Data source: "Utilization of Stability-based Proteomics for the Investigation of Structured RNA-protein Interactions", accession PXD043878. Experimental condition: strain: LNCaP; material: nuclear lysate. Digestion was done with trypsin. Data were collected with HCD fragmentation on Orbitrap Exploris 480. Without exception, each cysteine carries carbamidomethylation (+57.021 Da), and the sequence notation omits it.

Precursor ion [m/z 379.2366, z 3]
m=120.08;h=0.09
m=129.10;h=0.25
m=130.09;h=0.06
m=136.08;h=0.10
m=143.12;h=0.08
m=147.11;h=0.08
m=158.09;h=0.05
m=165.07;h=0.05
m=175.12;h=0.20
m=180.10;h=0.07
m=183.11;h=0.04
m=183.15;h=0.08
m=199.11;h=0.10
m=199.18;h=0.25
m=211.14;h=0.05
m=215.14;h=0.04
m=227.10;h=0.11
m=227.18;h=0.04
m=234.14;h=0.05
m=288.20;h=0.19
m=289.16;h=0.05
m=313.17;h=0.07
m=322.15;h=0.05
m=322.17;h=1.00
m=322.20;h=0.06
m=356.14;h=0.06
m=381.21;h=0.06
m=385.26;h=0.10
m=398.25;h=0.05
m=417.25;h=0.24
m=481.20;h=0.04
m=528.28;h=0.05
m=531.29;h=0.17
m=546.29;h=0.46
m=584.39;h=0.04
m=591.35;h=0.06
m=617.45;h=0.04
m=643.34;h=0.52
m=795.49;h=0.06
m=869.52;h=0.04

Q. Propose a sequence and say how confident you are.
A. ILNPNKAPLR
Confidence in the match: 0.99

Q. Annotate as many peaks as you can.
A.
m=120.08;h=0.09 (unknown)
m=129.10;h=0.25 (unknown)
m=130.09;h=0.06 (unknown)
m=136.08;h=0.10 (unknown)
m=143.12;h=0.08 (unknown)
m=147.11;h=0.08 (unknown)
m=158.09;h=0.05 (y1-NH3)
m=165.07;h=0.05 (unknown)
m=175.12;h=0.20 (y1)
m=180.10;h=0.07 (unknown)
m=183.11;h=0.04 (unknown)
m=183.15;h=0.08 (unknown)
m=199.11;h=0.10 (unknown)
m=199.18;h=0.25 (a2)
m=211.14;h=0.05 (unknown)
m=215.14;h=0.04 (unknown)
m=227.10;h=0.11 (unknown)
m=227.18;h=0.04 (b2)
m=234.14;h=0.05 (unknown)
m=288.20;h=0.19 (y2)
m=289.16;h=0.05 (unknown)
m=313.17;h=0.07 (unknown)
m=322.15;h=0.05 (unknown)
m=322.17;h=1.00 (unknown)
m=322.20;h=0.06 (unknown)
m=356.14;h=0.06 (unknown)
m=381.21;h=0.06 (unknown)
m=385.26;h=0.10 (y3)
m=398.25;h=0.05 (y7++)
m=417.25;h=0.24 (unknown)
m=481.20;h=0.04 (unknown)
m=528.28;h=0.05 (unknown)
m=531.29;h=0.17 (unknown)
m=546.29;h=0.46 (unknown)
m=584.39;h=0.04 (y5)
m=591.35;h=0.06 (unknown)
m=617.45;h=0.04 (unknown)
m=643.34;h=0.52 (unknown)
m=795.49;h=0.06 (y7)
m=869.52;h=0.04 (unknown)